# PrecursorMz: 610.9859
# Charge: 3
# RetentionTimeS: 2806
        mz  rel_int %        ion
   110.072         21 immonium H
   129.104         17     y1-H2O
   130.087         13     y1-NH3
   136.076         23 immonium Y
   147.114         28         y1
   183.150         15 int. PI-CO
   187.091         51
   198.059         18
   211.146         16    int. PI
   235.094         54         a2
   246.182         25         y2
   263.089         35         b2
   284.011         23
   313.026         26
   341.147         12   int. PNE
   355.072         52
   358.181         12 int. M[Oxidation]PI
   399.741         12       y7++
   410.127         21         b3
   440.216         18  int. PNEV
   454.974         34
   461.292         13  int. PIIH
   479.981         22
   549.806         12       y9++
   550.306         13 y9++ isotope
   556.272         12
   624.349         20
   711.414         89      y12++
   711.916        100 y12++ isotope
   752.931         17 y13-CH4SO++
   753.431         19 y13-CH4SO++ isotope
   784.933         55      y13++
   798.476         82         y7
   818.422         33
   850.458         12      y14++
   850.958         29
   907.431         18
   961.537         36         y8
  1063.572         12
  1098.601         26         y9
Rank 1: MMM[Oxidation]PIIHYPNEVIVK
Conf.: 99%
Formula: C83H135N19O21S3 | Monoisotopic mass: 1829.9242 Da | Protein: NAD(P)H oxidoreductase RTN4IP1, mitochondrial (RTN4IP1, Q8WWV3) | Protein positions: 63-77 | Species: Homo sapiens | Precursor neutral mass: 1829.936 Da

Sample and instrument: Derived from Homo sapiens. For these spectra the fragmentation method was HCD.